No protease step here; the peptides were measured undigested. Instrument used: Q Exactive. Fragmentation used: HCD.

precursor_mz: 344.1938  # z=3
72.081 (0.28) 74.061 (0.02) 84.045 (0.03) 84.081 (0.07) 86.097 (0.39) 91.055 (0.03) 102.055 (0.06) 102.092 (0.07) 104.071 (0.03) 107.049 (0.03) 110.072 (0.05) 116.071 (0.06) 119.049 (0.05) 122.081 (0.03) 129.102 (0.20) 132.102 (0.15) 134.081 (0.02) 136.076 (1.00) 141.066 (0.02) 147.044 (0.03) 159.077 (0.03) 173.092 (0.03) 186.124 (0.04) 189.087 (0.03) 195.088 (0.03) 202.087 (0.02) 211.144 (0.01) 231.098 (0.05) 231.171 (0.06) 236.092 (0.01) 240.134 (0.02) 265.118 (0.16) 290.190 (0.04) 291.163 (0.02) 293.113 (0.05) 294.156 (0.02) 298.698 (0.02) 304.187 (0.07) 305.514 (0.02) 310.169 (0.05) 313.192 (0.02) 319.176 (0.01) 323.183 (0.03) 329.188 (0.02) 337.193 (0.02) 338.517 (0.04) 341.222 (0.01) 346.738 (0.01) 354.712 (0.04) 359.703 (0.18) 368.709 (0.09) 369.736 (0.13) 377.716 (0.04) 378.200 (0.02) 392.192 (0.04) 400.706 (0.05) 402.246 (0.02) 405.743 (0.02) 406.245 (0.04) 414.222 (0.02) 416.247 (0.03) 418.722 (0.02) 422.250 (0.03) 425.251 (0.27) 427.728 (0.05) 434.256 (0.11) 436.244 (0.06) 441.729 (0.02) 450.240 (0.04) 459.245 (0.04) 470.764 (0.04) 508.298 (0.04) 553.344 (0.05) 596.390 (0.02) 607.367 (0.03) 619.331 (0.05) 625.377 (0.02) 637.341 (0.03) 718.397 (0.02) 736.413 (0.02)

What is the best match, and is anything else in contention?
YEGKKGHVL [confident]

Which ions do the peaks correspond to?
imm V at 72.08 | imm E-H2O at 84.05 | imm K-NH3 at 84.08 | imm L/I at 86.10 | imm E at 102.06 | imm H at 110.07 | y1+ at 132.10 | imm Y at 136.08 | int GK at 186.12 | int GH at 195.09 | y2+ at 231.17 | a2+ at 265.12 | b2+ at 293.11 | int GHV at 294.16 | int KGH at 323.18 | precursor-NH3+++ at 338.52 | y6++ at 341.22 | y7++ at 369.74 | b7-NH3++ at 392.19 | b7++ at 400.71 | int KGHV at 422.25 | y4+ at 425.25 | y8++ at 434.26 | b8-NH3++ at 441.73 | b8++ at 450.24 | y5+ at 553.34

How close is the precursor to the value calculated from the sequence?
We calculate m/z 344.1942, so the error is -1.1 ppm.

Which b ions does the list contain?
b2, b7 and b8.

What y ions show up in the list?
y1, y2, y4, y5, y6, y7 and y8.

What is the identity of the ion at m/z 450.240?
Peak at m/z 450.240, assigned b8++: the first 8 residues (YEGKKGHV), charge 2+.